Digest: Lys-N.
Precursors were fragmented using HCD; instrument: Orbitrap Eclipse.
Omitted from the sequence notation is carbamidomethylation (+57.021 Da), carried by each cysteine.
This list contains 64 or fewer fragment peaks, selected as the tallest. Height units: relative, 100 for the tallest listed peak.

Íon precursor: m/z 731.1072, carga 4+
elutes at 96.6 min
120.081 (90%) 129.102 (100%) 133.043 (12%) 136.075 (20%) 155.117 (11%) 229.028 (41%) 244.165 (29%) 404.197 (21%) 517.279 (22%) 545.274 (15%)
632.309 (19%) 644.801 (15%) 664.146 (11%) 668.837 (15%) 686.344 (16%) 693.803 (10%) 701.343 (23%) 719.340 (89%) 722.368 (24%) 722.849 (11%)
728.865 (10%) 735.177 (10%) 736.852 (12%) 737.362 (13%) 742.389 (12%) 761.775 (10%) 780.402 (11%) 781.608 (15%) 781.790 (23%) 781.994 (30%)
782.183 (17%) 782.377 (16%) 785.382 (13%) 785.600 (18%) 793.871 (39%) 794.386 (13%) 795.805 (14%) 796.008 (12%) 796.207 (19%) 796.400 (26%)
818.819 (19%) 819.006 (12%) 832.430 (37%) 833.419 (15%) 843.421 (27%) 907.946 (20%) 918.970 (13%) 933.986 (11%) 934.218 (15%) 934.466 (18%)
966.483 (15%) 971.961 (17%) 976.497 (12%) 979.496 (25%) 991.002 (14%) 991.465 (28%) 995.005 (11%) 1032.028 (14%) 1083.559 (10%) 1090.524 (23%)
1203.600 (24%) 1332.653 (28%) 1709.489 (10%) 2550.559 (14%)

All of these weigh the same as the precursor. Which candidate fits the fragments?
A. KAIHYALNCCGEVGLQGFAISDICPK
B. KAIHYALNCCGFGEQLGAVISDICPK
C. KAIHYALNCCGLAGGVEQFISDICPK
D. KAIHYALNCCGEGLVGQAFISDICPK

Final answer: C, KAIHYALNCCGLAGGVEQFISDICPK. Matched b and y fragment ions: 8 for A, 7 for B, 14 for C and 10 for D.

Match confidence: secure
Peak annotations: {"120.081": "F immonium", "129.102": "y1-H2O", "133.043": "C(cam) immonium", "136.075": "Y immonium", "244.165": "y2", "404.197": "y3", "517.279": "y4", "545.274": "y9-H2O²⁺", "632.309": "y5", "644.801": "b11²⁺", "701.343": "b12²⁺", "719.340": "y6", "736.852": "b13²⁺", "785.382": "b15-NH3²⁺", "793.871": "b15²⁺", "832.430": "y7", "843.421": "b16²⁺", "907.946": "b17²⁺", "971.961": "b18²⁺", "979.496": "y8", "1090.524": "y9-NH3"}